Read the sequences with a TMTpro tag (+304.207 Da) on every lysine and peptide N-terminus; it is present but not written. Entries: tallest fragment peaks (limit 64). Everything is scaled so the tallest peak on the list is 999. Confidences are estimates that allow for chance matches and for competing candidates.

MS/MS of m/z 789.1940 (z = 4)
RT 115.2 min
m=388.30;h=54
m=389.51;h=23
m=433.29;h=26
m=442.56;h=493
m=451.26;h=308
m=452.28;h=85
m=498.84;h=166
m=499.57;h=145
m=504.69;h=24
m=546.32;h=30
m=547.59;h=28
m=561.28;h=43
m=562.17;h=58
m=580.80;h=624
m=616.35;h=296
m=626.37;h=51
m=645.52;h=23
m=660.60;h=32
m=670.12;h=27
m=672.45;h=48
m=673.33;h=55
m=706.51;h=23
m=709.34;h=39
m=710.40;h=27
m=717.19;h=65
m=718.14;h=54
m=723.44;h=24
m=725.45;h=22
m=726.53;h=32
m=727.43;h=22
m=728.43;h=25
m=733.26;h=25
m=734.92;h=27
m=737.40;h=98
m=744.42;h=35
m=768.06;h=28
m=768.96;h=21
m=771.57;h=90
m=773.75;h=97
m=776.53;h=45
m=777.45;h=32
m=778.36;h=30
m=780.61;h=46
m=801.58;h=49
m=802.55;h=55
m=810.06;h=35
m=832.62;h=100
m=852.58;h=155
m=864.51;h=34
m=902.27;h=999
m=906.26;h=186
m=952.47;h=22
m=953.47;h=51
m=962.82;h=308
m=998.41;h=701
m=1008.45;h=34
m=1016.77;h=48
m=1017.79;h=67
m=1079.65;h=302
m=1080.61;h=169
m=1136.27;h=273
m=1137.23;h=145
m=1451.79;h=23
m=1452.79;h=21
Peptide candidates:
* ADLEM(ox)QIESLTEELAYLKK at M+1 (prob. 60%)
* ADLEM(ox)Q(deam)IESLTEELAYLKK (prob. 10%)
A deamidated peptide is hard to tell from a heavier isotope of the unmodified one.
Interpreted peaks, assuming the first:
m=388.30;h=54 unassigned
m=389.51;h=23 unassigned
m=433.29;h=26 unassigned
m=442.56;h=493 y2++
m=451.26;h=308 y1+
m=452.28;h=85 y1+ M+1
m=498.84;h=166 y3++
m=499.57;h=145 unassigned
m=504.69;h=24 unassigned
m=546.32;h=30 unassigned
m=547.59;h=28 unassigned
m=561.28;h=43 unassigned
m=562.17;h=58 unassigned
m=580.80;h=624 y4++
m=616.35;h=296 y5++
m=626.37;h=51 unassigned
m=645.52;h=23 unassigned
m=660.60;h=32 unassigned
m=670.12;h=27 unassigned
m=672.45;h=48 unassigned
m=673.33;h=55 unassigned
m=706.51;h=23 unassigned
m=709.34;h=39 unassigned
m=710.40;h=27 unassigned
m=717.19;h=65 unassigned
m=718.14;h=54 unassigned
m=723.44;h=24 unassigned
m=725.45;h=22 unassigned
m=726.53;h=32 unassigned
m=727.43;h=22 unassigned
m=728.43;h=25 unassigned
m=733.26;h=25 b4+
m=734.92;h=27 unassigned
m=737.40;h=98 y7++
m=744.42;h=35 unassigned
m=768.06;h=28 unassigned
m=768.96;h=21 unassigned
m=771.57;h=90 unassigned
m=773.75;h=97 unassigned
m=776.53;h=45 b11++
m=777.45;h=32 unassigned
m=778.36;h=30 unassigned
m=780.61;h=46 unassigned
m=801.58;h=49 unassigned
m=802.55;h=55 unassigned
m=810.06;h=35 unassigned
m=832.62;h=100 unassigned
m=852.58;h=155 unassigned
m=864.51;h=34 unassigned
m=902.27;h=999 unassigned
m=906.26;h=186 unassigned
m=952.47;h=22 unassigned
m=953.47;h=51 unassigned
m=962.82;h=308 unassigned
m=998.41;h=701 unassigned
m=1008.45;h=34 b6+
m=1016.77;h=48 y12++
m=1017.79;h=67 unassigned
m=1079.65;h=302 unassigned
m=1080.61;h=169 unassigned
m=1136.27;h=273 unassigned
m=1137.23;h=145 unassigned
m=1451.79;h=23 unassigned
m=1452.79;h=21 unassigned

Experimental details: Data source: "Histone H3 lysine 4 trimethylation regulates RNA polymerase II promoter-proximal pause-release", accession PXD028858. Organism of origin: Mus musculus. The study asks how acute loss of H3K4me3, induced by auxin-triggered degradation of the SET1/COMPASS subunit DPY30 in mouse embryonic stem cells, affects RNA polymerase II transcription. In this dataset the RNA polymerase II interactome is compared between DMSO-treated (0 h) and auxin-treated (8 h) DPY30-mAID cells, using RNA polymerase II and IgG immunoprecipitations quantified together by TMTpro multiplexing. The sample: strain: E14 embryonic stem cells, DPY30-mAID; material: cells; extract: immunoprecipitate; mixed conditions: vehicle (DMSO) 0 h and auxin 8 h; anti-RNA polymerase II and IgG control pull-downs. Proteins were digested with trypsin. Mass spectrometer: Orbitrap Fusion Lumos. Fragmentation method: CID. Fragment m/z values are accurate only to about 0.5.